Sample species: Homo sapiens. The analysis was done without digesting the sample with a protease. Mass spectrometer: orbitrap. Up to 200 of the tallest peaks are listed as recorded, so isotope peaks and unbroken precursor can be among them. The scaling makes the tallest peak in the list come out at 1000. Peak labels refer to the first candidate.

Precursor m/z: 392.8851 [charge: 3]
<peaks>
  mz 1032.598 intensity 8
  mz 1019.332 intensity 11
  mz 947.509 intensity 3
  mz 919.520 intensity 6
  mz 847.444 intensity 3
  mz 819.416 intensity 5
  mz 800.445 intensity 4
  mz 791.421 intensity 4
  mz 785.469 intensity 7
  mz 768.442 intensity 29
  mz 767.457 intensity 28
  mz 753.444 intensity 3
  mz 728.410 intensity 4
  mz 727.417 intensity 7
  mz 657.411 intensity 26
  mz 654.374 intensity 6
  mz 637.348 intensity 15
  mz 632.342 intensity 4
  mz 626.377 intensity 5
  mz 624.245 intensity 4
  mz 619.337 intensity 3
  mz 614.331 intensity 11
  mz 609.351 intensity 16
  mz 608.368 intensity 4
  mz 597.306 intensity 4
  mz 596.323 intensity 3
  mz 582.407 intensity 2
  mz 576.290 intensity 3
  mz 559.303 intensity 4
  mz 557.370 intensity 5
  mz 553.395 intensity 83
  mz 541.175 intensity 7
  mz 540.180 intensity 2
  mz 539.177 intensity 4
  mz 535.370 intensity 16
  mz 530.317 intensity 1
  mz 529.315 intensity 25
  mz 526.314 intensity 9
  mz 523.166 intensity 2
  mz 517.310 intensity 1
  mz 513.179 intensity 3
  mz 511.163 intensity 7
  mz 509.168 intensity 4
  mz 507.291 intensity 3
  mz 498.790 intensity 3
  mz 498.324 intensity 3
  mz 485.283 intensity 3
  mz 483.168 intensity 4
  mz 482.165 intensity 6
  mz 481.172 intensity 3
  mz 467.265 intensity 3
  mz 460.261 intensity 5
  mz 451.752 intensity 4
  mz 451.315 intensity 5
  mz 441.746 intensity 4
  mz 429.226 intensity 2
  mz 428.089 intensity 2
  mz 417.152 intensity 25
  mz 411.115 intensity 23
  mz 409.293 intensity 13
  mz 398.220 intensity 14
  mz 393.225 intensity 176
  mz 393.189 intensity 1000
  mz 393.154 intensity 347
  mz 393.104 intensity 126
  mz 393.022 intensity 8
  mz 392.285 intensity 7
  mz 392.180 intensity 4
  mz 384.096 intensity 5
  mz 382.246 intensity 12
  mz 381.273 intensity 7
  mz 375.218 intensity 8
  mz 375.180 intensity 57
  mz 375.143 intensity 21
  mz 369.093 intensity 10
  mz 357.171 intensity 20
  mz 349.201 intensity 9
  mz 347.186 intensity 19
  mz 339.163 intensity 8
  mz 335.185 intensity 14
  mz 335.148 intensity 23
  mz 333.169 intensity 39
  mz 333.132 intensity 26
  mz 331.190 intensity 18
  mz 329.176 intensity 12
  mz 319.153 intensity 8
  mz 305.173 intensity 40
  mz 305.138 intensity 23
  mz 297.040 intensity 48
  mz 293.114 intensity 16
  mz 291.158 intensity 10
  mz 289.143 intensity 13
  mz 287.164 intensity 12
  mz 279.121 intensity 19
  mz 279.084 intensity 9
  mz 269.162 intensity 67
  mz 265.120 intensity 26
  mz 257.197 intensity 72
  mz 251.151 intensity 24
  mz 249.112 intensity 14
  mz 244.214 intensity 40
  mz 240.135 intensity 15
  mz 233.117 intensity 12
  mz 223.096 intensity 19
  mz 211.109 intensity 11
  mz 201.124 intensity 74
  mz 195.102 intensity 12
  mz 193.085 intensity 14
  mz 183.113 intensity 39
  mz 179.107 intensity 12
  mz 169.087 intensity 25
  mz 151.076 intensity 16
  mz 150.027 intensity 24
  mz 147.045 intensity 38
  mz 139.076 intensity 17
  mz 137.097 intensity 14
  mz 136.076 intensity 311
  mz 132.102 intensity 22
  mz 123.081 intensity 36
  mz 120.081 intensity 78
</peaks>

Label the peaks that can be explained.
m/z 120.081: imm F
m/z 132.102: y1
m/z 136.076: imm Y
m/z 251.151: y2-H2O
m/z 265.120: a2
m/z 269.162: y2
m/z 293.114: b2
m/z 382.246: y3
m/z 398.220: internal-FLH
m/z 507.291: y8(2+)
m/z 526.314: internal-KFLH
m/z 529.315: y4
m/z 530.317: y4 13C
m/z 657.411: y5
m/z 768.442: y6-NH3
m/z 785.469: y6

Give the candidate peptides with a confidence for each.
  YEVQKFLHL, very high, 99%

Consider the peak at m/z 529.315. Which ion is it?
At m/z 529.315 the ion is y4, which denotes the last 4 residues (FLHL), charge 1+.

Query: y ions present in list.
y1, y2, y3, y4, y5, y6 and y8.

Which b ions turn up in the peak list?
b2.

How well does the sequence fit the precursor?
From the calculated m/z, 392.8852, an error of -0.4 ppm follows.